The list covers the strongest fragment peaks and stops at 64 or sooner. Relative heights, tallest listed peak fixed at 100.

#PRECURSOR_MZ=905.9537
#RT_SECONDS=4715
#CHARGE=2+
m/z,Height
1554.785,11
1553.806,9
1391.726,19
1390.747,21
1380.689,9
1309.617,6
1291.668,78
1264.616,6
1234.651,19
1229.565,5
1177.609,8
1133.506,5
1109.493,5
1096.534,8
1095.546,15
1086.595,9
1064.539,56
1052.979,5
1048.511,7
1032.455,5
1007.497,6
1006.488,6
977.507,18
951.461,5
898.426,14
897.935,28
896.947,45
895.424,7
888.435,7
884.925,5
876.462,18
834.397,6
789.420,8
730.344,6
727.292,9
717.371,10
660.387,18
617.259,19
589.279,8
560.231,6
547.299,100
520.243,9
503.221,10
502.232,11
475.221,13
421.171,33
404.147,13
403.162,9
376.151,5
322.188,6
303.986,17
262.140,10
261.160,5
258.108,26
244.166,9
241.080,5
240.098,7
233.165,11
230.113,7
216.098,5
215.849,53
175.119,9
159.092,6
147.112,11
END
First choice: QEYVGGISTSEIPQFR (confidence 0.50) or QEYVGGLSTSEIPQFR (confidence 0.50)
The sequence fits with Ile and with Leu.
Ions assigned for the leading candidate: 547.30 is y4, 1291.67 is y12, 1064.54 is y9, 896.95 is precursor-H2O^2, 421.17 is b3, 258.11 is b2, 1390.75 is y13, 1234.65 is y11, 617.26 is b6-NH3, 977.51 is y8, 876.46 is y7, 660.39 is y5, 404.15 is b3-NH3, 502.23 is b4-H2O, 503.22 is b4-NH3, 175.12 is y1, 520.24 is b4, 403.16 is b3-H2O, 1553.81 is y14, 1177.61 is y10, 789.42 is y6, 230.11 is a2, 240.10 is b2-H2O, 730.34 is b7-NH3, 1264.62 is b12, 834.40 is b8, 560.23 is b5-NH3, 322.19 is y2, 1133.51 is b11-H2O, 241.08 is b2-NH3

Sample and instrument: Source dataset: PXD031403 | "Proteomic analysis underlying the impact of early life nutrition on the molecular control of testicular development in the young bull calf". organism=Bos taurus. Digestion was done with trypsin. Instrument: Q Exactive, HCD.